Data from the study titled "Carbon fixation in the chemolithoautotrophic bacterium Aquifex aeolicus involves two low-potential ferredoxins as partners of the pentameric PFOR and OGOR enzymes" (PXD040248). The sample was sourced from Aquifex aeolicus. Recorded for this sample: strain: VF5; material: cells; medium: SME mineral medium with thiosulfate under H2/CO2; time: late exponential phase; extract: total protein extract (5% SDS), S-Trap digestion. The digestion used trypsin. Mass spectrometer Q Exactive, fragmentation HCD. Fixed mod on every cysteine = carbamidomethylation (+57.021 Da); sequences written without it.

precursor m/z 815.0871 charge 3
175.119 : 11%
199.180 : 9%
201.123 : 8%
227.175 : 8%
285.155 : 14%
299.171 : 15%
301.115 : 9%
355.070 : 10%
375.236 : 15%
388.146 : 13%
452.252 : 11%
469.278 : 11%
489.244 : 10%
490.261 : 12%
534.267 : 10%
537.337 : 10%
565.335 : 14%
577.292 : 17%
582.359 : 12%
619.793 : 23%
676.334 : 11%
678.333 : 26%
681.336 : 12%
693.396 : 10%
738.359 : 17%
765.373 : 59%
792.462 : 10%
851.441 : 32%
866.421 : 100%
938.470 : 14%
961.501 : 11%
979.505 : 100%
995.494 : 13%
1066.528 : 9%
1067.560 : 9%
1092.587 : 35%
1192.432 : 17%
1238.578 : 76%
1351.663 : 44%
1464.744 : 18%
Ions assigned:
y1 +R: 175.12
y3 +LS: 375.24
y4 +D: 490.26
y5 +S: 577.29
y7 +ST: 765.37
y8 +T: 866.42
y9 +L: 979.51
y10 +I: 1092.59
b4: 534.27
b5 +F: 681.34
b6 +G: 738.36
b7 +L: 851.44
b8 +S: 938.47
b9 +G: 995.49
b10 +A: 1066.53
b12 +GD: 1238.58
b12++: 619.79
b13 +L: 1351.66
b13++: 676.33
b14 +I: 1464.74
y9-H2O: 961.50
b9-H2O++: 489.24
internal-LI-CO: 199.18
internal-LS: 201.12
internal-LI: 227.18
internal-GAGD: 301.12
ID: RETFFGLSGAGDLILTSTSDLSR
Estimated probability: 99%
PTMs: none | Formula: C106H171N29O37 | Calculated mass: 2442.2391 Da | Share of listed intensity explained: 79% | Precursor neutral mass: 2442.239 Da | Order not fixed by the main ion series: R1-F4, G11-D12, S17-T18, L21-S22